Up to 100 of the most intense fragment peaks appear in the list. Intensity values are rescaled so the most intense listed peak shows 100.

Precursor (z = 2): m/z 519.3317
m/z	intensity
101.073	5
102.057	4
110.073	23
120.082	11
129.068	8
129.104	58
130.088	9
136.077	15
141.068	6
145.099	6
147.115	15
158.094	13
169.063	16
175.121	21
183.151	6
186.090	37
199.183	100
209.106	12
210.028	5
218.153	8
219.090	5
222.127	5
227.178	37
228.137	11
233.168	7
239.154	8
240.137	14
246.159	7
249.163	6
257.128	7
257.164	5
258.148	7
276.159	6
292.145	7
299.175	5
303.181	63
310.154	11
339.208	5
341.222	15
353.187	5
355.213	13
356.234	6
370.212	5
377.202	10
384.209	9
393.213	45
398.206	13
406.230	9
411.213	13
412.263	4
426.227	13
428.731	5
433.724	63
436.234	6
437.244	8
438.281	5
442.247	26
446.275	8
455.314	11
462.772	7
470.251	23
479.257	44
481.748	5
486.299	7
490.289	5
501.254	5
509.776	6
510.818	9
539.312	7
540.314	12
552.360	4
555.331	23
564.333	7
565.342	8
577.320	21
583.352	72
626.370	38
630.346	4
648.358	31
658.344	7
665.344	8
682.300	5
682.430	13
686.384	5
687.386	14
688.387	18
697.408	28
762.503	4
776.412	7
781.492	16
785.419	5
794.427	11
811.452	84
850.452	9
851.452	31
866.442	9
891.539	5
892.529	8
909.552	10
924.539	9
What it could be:
1) KQVVPPLEK | highly likely, 90%
Mods: none
Molecular formula: C48H84N12O13
Precursor error: +20.0 ppm
Explained intensity: 20%
Backbone bonds with an ion: 7 of 8
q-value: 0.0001
Measured neutral mass: 1036.649 Da
Order not shown by the fragments: P6-L7
Annotated peaks: imm. Q (101.073), imm. E (102.057), y1-H2O (129.104), y1-NH3 (130.088), y1 (147.115), b2-H2O (239.154), b2-NH3 (240.137), b2 (257.164), y2-H2O (258.148), y2 (276.159), b3-NH3 (339.208), b3 (356.234), b4-NH3 (438.281), b8++ (446.275), y4 (486.299), prec-NH3++ (510.818), b5 (552.360), y5-H2O (565.342), y5 (583.352), b7 (762.503), y7 (781.492), b8 (891.539), y8-NH3 (892.529), y8 (909.552)
Probable second peptide in the scan: LLNAAISHAK/2 at m/z 519.31, with y2 (218.153), b2 (227.178), b3 (341.222), y3 (355.213), b4 (412.263), y4 (442.247), y5 (555.331), y6 (626.370), y7 (697.408), y8 (811.452), y9 (924.539)

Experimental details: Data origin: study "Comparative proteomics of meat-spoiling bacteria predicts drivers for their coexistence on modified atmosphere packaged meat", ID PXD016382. Recorded for this sample: material: bacterial cells; medium: meat simulation medium; time: exponential growth phase. Proteins were subjected to digestion with trypsin. Recorded with HCD fragmentation (instrument: Q Exactive HF-X).